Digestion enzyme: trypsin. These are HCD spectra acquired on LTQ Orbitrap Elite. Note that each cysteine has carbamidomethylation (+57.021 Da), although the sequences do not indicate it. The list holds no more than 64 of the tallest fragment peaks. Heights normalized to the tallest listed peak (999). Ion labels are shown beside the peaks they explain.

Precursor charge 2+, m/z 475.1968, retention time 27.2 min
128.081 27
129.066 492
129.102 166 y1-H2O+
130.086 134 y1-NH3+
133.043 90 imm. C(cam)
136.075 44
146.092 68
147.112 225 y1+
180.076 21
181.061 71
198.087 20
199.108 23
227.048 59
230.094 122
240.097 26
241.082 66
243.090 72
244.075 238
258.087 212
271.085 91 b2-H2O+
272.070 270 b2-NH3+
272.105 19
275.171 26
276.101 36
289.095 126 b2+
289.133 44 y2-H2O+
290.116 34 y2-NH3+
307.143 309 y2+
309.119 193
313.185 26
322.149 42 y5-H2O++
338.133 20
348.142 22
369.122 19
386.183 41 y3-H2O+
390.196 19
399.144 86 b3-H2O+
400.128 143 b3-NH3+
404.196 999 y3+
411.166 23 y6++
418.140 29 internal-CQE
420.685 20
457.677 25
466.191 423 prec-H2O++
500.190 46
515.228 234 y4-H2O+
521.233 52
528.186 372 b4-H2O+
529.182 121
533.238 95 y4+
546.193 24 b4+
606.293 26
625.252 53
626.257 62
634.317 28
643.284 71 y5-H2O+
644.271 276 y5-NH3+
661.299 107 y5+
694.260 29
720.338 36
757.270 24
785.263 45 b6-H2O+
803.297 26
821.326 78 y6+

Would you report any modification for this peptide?
Negative.

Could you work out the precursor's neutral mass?
948.379 Da; that is (m/z − 1.00728) times 2.

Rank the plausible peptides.
QCQEPCK [99%]